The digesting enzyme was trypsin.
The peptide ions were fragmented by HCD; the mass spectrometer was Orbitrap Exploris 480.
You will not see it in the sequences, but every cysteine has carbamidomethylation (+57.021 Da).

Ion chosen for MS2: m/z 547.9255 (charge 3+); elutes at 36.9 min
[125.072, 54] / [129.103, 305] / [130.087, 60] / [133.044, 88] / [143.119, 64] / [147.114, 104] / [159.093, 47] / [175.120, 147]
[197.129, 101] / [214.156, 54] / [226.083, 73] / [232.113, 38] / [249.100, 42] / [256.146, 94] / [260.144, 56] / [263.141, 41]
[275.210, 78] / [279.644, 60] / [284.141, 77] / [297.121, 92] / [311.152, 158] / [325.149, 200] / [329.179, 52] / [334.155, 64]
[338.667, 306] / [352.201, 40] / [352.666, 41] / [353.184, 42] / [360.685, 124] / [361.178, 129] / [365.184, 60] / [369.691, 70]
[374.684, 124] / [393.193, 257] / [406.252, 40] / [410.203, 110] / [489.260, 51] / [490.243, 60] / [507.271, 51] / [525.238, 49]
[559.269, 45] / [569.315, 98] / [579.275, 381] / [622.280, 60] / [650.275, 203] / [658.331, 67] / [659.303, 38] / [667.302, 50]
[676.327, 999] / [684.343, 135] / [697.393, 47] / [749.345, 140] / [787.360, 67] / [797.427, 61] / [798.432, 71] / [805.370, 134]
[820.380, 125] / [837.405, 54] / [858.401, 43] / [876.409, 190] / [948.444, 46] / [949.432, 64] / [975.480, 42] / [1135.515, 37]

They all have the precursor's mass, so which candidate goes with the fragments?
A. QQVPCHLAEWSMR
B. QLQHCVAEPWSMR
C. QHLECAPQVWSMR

Answer B: QLQHCVAEPWSMR. Matched b and y ion counts: 3 for A, 13 for B and 3 for C.

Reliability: secure
Fragment assignments: y1 = 175.120, y3 = 393.193, y4 = 579.275, y5 = 676.327, y5²⁺ = 338.667, y6 = 805.370, y7 = 876.409, y8 = 975.480, y9 = 1135.515, b4 = 507.271, b5 = 667.302, b5²⁺ = 334.155, b7 = 837.405, y5-NH3 = 659.303, y6-H2O = 787.360, y7-H2O = 858.401, b3-H2O = 352.201, b3-NH3 = 353.184, b4-H2O = 489.260, b4-NH3 = 490.243, b5-NH3 = 650.275, b5-H2O²⁺ = 325.149, b6-NH3 = 749.345, b6-H2O²⁺ = 374.684, b7-NH3 = 820.380, b7-H2O²⁺ = 410.203, b8-H2O = 948.444, b8-NH3 = 949.432, a2 = 214.156, int(PW-CO) = 256.146, int(PW) = 284.141, immonium C(cam) = 133.044, immonium W = 159.093